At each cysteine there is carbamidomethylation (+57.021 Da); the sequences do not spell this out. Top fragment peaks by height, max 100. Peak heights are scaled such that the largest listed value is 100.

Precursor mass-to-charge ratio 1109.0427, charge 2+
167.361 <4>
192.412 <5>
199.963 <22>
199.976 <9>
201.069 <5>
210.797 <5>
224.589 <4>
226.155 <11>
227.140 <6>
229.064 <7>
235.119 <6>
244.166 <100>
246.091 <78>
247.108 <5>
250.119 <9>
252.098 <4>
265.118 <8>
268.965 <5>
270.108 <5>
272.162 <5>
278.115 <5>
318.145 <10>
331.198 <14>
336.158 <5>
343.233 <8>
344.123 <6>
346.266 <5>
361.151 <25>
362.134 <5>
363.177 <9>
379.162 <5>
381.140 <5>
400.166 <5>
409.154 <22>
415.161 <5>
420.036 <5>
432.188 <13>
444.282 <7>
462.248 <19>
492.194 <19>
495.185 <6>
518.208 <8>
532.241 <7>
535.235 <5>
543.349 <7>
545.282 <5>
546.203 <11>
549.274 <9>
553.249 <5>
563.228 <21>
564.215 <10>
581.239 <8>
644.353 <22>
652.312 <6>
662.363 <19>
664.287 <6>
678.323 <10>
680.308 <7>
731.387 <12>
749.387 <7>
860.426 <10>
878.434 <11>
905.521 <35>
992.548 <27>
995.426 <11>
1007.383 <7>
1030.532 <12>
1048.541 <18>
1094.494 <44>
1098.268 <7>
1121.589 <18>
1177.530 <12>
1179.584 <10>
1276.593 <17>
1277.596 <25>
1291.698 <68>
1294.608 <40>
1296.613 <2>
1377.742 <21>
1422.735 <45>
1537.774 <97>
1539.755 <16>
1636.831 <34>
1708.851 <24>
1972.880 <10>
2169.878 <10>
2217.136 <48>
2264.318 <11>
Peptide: MNYTAVDMGIESPHQVTVPK
How sure: confident, 99%
Formula: C96H153N25O31S2; Monoisotopic mass: 2216.0606 Da; Matched intensity: 56%; Cleavages seen: 13 of 19; Stretches of unproven order: M1-N2, T4-A5, G9-I10, P13-Q15, P19-K20
Explained peaks:
226.155  y2-H2O
227.140  y2-NH3
229.064  b2-NH3
235.119  int PH
244.166  y2
246.091  b2
247.108  int YT-H2O
250.119  int NY-CO
265.118  int YT
272.162  int TAV
278.115  int NY
318.145  int YTA-H2O
336.158  int YTA
343.233  y3
361.151  int NYT-H2O
363.177  int PHQ
379.162  int NYT
409.154  b3
444.282  y4
462.248  int PHQV
492.194  b4-H2O
543.349  y5
563.228  b5-H2O
564.215  b5-NH3
581.239  b5
652.312  a6
662.363  int PHQVTV
680.308  b6
905.521  y8
992.548  y9
1121.589  y10
1291.698  y12
1422.735  y13
1537.774  y14
1636.831  y15

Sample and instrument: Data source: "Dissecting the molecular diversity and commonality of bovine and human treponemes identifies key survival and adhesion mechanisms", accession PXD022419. Conditions of this sample: organism: Treponema phagedenis; material: cell pellet. The proteins were cleaved with trypsin. Recorded on Q Exactive.